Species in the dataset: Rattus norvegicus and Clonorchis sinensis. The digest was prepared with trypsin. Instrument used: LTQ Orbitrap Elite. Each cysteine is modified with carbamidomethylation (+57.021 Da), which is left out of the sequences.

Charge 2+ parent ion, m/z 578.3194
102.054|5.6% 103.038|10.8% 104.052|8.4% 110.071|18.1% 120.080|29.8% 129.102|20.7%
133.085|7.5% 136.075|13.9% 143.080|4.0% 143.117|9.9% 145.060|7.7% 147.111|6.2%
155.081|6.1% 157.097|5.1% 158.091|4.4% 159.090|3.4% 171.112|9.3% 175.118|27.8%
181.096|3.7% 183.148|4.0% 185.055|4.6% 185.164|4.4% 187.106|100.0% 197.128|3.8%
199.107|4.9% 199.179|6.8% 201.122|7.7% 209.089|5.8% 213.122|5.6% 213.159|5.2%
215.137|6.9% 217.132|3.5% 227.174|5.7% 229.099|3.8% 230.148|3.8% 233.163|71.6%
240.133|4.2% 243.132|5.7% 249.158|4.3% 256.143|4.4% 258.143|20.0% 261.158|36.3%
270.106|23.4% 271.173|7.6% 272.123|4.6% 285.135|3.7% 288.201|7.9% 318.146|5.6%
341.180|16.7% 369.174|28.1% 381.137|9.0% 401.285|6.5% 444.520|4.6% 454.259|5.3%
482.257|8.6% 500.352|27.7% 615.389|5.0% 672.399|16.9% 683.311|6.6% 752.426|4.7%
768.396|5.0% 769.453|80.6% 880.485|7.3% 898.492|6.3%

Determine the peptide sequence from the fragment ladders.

With m/z 578.3194 and charge 2+, the precursor has a neutral mass of 1154.624 Da.

y series | from C-terminus | start H2O + H+ (19.018):
y1 175.118: +156.100 = R
y2 288.201: +113.083 = L/I
y3 401.285: +113.084 = L/I
y4 500.352: +99.067 = V
y6 672.399: +172.047 = a gap consistent with D + G
y7 769.453: +97.054 = P
y8 898.492: +129.039 = E
From the final y ion to the full peptide (MH+): 257.14 = a gap consistent with E + K, or R + T

Beginning at a proton (1.007), read the b ions from the N-terminus:
b2 145.060: +144.053 = a gap consistent with G + S
b3 258.143: +113.083 = L/I

These singly charged ions give only part of the sequence: {144.053}LEP{172.047}VLLR. L is written for L/I.

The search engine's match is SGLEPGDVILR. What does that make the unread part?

- SG: calculated 144.053, observed 144.053
- GD: calculated 172.048, observed 172.047
Whole peptide: calculated 1154.630 Da, measured 1154.624.

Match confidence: confident
Ion assignments:
175.118 → y1
288.201 → y2
401.285 → y3
500.352 → y4
672.399 → y6
769.453 → y7
898.492 → y8
145.060 → b2
258.143 → b3
158.091 → y1-NH3
271.173 → y2-NH3
752.426 → y7-NH3
880.485 → y8-H2O
240.133 → b3-H2O
369.174 → b4-H2O
230.148 → a3
270.106 → int PGD
272.123 → int GDV
482.257 → int PGDVI
102.054 → Imm-E